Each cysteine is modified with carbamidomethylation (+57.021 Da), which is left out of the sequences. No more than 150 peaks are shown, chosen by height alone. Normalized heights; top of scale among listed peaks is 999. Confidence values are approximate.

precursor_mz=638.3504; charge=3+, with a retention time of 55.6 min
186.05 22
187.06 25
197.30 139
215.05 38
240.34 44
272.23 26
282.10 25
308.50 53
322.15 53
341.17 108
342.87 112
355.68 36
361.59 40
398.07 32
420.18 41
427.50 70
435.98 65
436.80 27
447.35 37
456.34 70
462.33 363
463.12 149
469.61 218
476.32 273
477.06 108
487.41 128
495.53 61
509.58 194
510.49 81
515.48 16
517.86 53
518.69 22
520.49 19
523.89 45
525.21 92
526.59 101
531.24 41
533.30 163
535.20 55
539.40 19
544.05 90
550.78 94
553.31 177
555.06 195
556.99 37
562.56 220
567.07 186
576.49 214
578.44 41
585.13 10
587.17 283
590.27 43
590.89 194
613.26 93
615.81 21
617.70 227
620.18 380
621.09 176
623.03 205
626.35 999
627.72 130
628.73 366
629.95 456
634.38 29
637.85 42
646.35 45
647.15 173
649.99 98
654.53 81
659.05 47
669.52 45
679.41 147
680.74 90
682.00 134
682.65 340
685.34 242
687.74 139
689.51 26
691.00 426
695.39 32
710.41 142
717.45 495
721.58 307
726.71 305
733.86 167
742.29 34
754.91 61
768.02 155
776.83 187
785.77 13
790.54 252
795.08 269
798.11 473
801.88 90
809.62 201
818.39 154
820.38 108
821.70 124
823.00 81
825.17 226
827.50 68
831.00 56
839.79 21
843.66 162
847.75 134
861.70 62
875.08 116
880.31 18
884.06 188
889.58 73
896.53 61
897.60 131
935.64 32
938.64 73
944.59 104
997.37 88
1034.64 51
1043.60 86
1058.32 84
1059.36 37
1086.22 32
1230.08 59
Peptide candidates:
1. HEVSASVVAATAGSIATTIK (0.99)
Calculated monoisotopic mass: 1912.0266 Da | Cleavages seen: 13 of 19 | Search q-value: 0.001 | Measured neutral mass: 1912.029 Da | Order taken from the database: H1-A5, S6-V7
Annotated peaks: 462.33 [y4], 476.32 [b10++], 533.30 [y5], 553.31 [y12++ or b12-H2O++], 562.56 [b12++], 590.89 [b13++], 634.38 [b14++], 646.35 [y6], 682.00 [b15-H2O++], 691.00 [b15++], 695.39 [y15++], 710.41 [b7], 717.45 [b16-H2O++], 726.71 [b16++], 768.02 [b17-H2O++], 776.83 [b17++], 790.54 [y8], 809.62 [b8], 827.50 [b18++], 861.70 [y9], 875.08 [b19-H2O++], 884.06 [b19++]

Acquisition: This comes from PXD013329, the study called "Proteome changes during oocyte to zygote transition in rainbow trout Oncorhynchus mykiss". Organism of origin: Oncorhynchus mykiss. The study measures proteome changes in rainbow trout eggs across the oocyte-to-zygote transition using label-free quantification. Eggs from six females were sampled unfertilized and at 50 min, 200 min and 15 h after fertilization. Sample conditions: material: egg; extract: 1% SDS lysate, in-gel trypsin digest. Proteolytic enzyme: trypsin. Measured on LTQ Orbitrap Elite (CID). Fragment masses are of low resolution, good to about 0.5 m/z.